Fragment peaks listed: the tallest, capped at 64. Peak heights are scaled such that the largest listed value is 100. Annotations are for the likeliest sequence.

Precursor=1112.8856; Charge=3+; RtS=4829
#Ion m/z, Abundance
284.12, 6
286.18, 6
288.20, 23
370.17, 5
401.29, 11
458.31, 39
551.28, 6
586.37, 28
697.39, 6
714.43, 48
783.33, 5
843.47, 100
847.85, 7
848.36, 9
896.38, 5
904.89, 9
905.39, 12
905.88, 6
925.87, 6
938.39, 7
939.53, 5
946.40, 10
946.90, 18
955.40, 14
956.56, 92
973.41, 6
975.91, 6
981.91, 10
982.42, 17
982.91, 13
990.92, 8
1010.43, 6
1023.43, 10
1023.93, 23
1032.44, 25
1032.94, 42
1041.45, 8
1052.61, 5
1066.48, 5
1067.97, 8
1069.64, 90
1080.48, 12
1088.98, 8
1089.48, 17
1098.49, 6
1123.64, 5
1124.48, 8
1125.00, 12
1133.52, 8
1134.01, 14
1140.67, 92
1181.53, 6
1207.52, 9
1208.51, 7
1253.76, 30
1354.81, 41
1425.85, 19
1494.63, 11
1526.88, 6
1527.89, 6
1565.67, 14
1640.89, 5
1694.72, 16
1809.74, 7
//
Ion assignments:
  288.20 y2
  401.29 y3
  458.31 y4
  586.37 y5
  714.43 y6
  843.47 y7
  956.56 y8
  1069.64 y9
  1140.67 y10
  1253.76 y11
  1354.81 y12
  1425.85 y13
  1526.88 y14
  697.39 y6-17
  939.53 y8-17
  1052.61 y9-17
  1123.64 y10-17
  284.12 int PEG
  286.18 int ATL
  1527.89 y14 13C
Sequence: LCQPEGIHICDGTEAENTATLALLEQQGLIR
How sure: very likely, 90%
Modifications: none; Calculated monoisotopic mass: 3335.6490 Da; Bond coverage: 13 of 30; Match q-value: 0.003; Protein match: Phosphoenolpyruvate carboxykinase [GTP], mitochondrial (PCK2, F1MDS3); Protein positions: 54-84; Neutral mass: 3335.635 Da

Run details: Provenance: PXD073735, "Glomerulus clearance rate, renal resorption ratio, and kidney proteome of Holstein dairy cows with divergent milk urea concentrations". The biological source of the sample is Bos taurus. The sample: strain: German Holstein; material: kidney cortex and medulla; medium: total mixed ration, 15% crude protein. Digestion protease: trypsin. The instrument in this experiment was Q Exactive HF.